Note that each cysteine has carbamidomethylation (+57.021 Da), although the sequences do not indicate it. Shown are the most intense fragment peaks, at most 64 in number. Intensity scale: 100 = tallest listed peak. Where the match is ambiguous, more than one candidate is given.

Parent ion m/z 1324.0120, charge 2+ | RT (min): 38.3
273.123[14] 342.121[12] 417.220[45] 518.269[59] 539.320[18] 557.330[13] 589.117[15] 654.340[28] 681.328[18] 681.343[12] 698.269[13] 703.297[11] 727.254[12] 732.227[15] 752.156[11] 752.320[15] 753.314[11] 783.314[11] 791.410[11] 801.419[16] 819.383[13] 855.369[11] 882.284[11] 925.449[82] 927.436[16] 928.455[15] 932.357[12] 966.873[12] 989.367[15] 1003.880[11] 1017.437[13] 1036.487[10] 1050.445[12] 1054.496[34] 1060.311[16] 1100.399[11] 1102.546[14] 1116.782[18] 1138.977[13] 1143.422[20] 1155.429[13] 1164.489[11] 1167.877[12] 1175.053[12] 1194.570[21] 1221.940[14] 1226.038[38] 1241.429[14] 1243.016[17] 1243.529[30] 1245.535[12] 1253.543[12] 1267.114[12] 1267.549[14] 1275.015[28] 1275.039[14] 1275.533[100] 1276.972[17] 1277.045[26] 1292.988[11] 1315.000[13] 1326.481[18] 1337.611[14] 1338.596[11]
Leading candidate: LKS(+79.97)VEDEM(+15.99)DS(+79.97)PGEEPFYTGQGR
Conf.: 90%
Mods: phosphorylation on S3, oxidation on M8 and phosphorylation on S10
Elemental formula: C105H161N27O47P2S
Error: -5.3 ppm
Matched intensity: 31%
Bonds covered: 8 of 21
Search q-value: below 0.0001
Protein's organism: Homo sapiens
Precursor neutral mass: 2646.009 Da
Order not shown by the fragments: L1-D6, E7-D9, P11-E13, P15-F16, G19-R22
Peak identities: 417.220 y4, 518.269 y5, 539.320 b5-H3PO4, 654.340 b6-H3PO4, 681.328 y6, 752.320 b6, 925.449 y8, 1036.487 y9-H2O, 1054.496 y9, 1143.422 b9, 1275.039 parent-H3PO4²⁺, 1315.000 parent-H2O²⁺, 1337.611 y12

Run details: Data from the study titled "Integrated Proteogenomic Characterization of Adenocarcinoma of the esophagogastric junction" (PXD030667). Sample origin: Homo sapiens. Proteogenomic study of adenocarcinoma of the esophagogastric junction (AEG), profiling the proteome and phosphoproteome of tumor tissues and paired normal adjacent tissues from 103 untreated patients. Tumor versus normal differences and proteomic subtypes of tumors were examined. The protease here was trypsin. MS used: autoflex.